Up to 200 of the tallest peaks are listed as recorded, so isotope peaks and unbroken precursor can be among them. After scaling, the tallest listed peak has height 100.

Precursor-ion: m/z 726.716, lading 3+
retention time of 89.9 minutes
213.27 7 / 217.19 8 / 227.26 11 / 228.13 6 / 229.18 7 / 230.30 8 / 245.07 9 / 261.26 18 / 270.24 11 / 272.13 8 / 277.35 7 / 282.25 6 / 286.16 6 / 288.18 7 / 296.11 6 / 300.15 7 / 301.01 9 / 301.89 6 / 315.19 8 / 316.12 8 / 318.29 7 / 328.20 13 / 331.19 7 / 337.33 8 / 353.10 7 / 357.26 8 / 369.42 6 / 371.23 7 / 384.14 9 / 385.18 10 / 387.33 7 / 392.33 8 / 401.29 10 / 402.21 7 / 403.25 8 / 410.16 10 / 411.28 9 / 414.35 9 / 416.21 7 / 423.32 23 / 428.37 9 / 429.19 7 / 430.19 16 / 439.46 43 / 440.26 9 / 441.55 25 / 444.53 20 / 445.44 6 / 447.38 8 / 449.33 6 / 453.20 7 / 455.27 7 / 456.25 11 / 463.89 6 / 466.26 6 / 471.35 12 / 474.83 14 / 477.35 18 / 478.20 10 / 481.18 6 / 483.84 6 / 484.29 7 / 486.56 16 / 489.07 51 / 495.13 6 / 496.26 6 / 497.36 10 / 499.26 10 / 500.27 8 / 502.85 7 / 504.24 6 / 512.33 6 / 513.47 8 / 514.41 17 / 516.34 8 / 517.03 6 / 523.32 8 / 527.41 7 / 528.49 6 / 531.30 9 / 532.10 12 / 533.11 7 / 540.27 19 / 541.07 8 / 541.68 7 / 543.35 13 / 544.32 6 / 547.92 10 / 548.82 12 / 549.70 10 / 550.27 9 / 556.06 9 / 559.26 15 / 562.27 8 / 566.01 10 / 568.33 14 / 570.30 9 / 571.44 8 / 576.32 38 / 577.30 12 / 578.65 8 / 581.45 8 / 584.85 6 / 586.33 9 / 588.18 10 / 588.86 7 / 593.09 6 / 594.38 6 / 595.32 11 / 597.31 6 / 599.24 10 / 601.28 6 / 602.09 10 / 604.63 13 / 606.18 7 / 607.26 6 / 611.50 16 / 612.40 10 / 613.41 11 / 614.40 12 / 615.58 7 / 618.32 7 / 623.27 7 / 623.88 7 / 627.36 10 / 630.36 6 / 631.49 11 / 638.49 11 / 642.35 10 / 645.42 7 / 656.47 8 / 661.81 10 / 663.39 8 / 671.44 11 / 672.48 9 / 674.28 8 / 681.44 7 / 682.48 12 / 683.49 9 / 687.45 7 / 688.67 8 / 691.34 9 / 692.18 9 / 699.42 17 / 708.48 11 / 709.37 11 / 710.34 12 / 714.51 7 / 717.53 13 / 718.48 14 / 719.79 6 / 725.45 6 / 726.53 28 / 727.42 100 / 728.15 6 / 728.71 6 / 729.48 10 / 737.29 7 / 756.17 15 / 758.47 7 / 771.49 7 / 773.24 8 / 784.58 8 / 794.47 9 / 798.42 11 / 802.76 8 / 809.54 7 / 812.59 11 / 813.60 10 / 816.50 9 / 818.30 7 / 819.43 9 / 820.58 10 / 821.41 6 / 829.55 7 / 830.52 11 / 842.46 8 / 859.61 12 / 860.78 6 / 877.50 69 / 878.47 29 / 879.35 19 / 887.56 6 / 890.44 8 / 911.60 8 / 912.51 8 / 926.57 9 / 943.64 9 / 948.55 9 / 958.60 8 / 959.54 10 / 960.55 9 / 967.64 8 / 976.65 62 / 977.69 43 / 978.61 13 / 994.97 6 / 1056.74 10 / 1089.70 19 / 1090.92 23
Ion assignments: no ion series assigned
Proposed peptides: unidentified

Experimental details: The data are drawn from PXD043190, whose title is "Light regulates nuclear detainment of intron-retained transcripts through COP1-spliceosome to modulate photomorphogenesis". This sample is of Arabidopsis thaliana origin. Conditions of this sample: genotype: DCS4 overexpression (Flag tag); treatment: immunoprecipitation bait DCS4 (Flag tag). The proteins had been digested by trypsin. Mass spectrometer Orbitrap Fusion, fragmentation HCD. Fragment masses are of low resolution, good to about 0.5 m/z.